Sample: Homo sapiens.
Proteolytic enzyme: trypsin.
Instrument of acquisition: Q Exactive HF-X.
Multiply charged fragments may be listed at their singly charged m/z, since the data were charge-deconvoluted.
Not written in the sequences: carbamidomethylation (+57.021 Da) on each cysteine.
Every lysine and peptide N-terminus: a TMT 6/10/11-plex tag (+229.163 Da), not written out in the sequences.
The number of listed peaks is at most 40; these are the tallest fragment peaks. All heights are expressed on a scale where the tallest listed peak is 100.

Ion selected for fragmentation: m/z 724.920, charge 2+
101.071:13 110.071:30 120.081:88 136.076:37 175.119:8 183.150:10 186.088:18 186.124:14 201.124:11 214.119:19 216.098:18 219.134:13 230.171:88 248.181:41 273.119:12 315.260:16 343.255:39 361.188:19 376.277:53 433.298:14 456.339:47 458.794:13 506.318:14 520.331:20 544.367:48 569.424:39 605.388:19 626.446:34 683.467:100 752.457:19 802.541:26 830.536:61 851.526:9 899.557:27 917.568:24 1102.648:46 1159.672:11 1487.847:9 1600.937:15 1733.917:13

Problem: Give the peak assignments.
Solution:
mz,ion
219.134,y2 +LS
343.255,b1 +I
456.339,b2 +I
569.424,b3 +L
626.446,b4 +G
683.467,b5 +G
830.536,b6 +F
917.568,b7 +S
1102.648,b9 +QG
1159.672,b10 +G
201.124,y2-H2O
899.557,b7-H2O
315.260,a1
802.541,a6
186.088,int QG
216.098,int SQ
273.119,int SQG
101.071,imm(Q)
120.081,imm(F)
230.171,tag ion

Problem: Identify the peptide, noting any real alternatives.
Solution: IILGGFSQGGALS
Chance of being right: 99%

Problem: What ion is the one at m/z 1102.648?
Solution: m/z 1102.648 is identified as b9, representing the first 9 residues (IILGGFSQG), charge 1+.

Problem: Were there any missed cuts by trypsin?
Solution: No, none.

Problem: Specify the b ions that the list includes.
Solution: b1, b2, b3, b4, b5, b6, b7, b9 and b10.